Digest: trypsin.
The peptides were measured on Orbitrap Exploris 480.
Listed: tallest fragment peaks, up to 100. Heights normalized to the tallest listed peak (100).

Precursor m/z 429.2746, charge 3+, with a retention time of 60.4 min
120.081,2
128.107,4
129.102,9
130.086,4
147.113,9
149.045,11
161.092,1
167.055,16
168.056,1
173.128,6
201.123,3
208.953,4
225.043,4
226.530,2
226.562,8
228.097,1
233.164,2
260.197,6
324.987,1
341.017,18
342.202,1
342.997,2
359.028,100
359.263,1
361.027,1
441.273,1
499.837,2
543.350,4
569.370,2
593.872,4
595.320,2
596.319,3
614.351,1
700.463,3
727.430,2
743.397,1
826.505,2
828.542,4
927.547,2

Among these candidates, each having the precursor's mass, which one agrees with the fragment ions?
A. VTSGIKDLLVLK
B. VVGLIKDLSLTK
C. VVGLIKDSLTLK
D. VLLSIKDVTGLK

The answer is A, VTSGIKDLLVLK.

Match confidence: 0.99
Interpreted peaks:
147.113: y(1)
260.197: y(2)
359.263: y(3)
700.463: y(6)
828.542: y(7)
499.837: y(9)^2
543.350: y(10)^2
593.872: y(11)^2
201.123: b(2)
927.547: b(9)
129.102: y(1)-H2O
130.086: y(1)-NH3
173.128: a(2)